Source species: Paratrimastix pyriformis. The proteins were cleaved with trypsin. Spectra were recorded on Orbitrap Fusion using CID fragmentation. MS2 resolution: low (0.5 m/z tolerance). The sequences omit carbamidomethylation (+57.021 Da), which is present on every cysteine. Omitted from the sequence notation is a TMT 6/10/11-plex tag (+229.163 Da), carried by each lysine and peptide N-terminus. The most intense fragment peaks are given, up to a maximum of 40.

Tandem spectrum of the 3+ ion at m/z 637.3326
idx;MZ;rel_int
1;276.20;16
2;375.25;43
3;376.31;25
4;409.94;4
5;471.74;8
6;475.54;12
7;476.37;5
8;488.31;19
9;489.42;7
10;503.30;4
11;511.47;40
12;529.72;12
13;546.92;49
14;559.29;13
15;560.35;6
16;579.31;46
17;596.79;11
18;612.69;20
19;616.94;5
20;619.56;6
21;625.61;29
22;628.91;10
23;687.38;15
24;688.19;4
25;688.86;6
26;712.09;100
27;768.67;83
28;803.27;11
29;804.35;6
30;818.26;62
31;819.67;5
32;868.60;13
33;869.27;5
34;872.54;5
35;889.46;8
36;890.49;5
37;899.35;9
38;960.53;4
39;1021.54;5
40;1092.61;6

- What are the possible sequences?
  CLANDFAAMQALVTR 0.99

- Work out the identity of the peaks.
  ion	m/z
y2+	276.20
y3+	375.25
y4+	488.31
y5+	559.29
y6+	687.38
y7++	409.94
y8+	889.46
y9+	960.53
b2+	503.30
b5+	803.27
b7+	1021.54
b7++	511.47
b8+	1092.61
b8++	546.92
b9++	612.69
b11++	712.09
b12++	768.67
b14++	868.60
y8-NH3+	872.54
y9-H2O++	471.74
b13++ or y7+	818.26
y4+ 13C	489.42
y5+ 13C	560.35
b5+ 13C	804.35
y8+ 13C	890.49

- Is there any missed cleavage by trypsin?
  Missed cleavages: none.

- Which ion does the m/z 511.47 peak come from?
  m/z 511.47: b7++, the first 7 residues (CLANDFA), charge 2+.

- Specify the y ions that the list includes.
  y2, y3, y4, y5, y6, y7, y8 and y9.